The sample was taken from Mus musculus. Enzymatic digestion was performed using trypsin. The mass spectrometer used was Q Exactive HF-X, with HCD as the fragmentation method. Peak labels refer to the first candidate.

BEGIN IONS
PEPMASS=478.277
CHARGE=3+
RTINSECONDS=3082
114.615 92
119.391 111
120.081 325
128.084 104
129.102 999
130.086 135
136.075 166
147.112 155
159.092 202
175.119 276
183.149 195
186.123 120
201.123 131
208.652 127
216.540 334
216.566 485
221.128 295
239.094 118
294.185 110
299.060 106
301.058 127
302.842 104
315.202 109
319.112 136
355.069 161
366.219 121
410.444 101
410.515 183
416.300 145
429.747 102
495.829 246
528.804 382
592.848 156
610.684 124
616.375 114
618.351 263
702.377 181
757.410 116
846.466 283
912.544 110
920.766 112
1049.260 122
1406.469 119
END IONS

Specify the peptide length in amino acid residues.
Peptide length = 12 residues.

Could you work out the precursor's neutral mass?
A neutral mass of 1431.809 Da follows from (m/z − 1.00728) × 3.

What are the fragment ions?
175.119 y1, 416.300 y3, 208.652 y3++, 618.351 y5, 366.219 y6++, 846.466 y7, 528.804 y9++, 592.848 y10++, 294.185 b5++, 702.377 b6, 221.128 a2, 120.081 imm(F)

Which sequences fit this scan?
TFKPIDLSDLKR
Reliability: 99%
Not ruled out: none in contention

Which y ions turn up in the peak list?
y1, y3, y5, y6, y7, y9 and y10.

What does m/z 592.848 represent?
m/z 592.848 represents y10++, namely the last 10 residues (KPIDLSDLKR), charge 2+.

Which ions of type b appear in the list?
b5 and b6.

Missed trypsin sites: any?
1 left uncut: after K11.